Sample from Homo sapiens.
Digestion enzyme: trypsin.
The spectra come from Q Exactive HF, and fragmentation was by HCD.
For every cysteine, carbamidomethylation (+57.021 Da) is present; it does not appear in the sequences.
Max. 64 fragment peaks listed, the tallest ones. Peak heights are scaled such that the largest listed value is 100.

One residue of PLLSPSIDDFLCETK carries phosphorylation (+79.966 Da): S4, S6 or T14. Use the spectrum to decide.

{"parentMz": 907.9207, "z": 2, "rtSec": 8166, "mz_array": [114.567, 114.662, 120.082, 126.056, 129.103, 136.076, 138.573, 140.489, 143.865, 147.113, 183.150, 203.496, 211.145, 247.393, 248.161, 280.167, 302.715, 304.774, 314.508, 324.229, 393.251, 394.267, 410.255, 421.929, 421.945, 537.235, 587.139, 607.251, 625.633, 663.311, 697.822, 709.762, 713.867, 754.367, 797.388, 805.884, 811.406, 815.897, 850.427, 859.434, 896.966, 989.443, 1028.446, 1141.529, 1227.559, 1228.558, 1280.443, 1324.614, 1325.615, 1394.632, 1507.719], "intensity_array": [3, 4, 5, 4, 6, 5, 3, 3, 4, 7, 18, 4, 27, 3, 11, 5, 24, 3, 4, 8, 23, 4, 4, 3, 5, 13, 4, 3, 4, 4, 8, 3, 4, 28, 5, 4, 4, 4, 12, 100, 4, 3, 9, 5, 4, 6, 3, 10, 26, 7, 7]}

Position of the modification: S4. Written out: PLLS[Phospho]PSIDDFLCETK. The site that agrees with y10 at 1227.559 and y11 at 1324.614 is S4 and not S6. Modification at S4 explains y2 at 248.161, y4 at 537.235 and y11 at 1324.614; modification at T14 does not.

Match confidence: firm
Peaks accounted for: 120.082 [imm F]; 129.103 [y1-18]; 147.113 [y1]; 183.150 [a2]; 211.145 [b2]; 248.161 [y2]; 324.229 [b3]; 393.251 [b4-98]; 537.235 [y4]; 797.388 [y6]; 1227.559 [y10]; 1324.614 [y11]